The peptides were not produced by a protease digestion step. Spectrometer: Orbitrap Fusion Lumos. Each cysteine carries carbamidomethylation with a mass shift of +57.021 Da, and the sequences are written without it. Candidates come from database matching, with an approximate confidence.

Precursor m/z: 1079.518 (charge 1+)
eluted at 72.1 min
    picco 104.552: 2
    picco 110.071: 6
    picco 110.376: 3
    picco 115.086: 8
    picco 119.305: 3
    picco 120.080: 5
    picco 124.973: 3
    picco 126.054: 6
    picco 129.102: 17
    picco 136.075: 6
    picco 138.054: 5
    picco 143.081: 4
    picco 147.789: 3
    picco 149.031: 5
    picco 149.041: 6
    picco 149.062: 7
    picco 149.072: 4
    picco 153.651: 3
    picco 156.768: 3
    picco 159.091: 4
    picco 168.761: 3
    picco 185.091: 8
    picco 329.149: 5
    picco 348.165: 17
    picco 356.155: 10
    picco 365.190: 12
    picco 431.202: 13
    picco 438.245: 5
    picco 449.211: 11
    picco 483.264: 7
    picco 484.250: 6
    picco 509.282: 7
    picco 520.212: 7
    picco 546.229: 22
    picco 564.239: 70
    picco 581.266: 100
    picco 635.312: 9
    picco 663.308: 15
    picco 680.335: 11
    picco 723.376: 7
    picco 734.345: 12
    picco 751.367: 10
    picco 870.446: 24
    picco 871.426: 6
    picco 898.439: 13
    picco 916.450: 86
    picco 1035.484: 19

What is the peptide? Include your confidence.
(pyro)-QPRTDVAFY (99%)

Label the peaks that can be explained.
{"imm(F)": 120.080, "imm(Y)": 136.075, "y2": 329.149, "b3": 365.190, "b4-NH3": 449.211, "b5-NH3": 564.239, "b5": 581.266, "b6-NH3": 663.308, "b6": 680.335, "a7": 723.376, "b7-NH3": 734.345, "b7": 751.367, "a8": 870.446, "y7": 871.426, "b8": 898.439}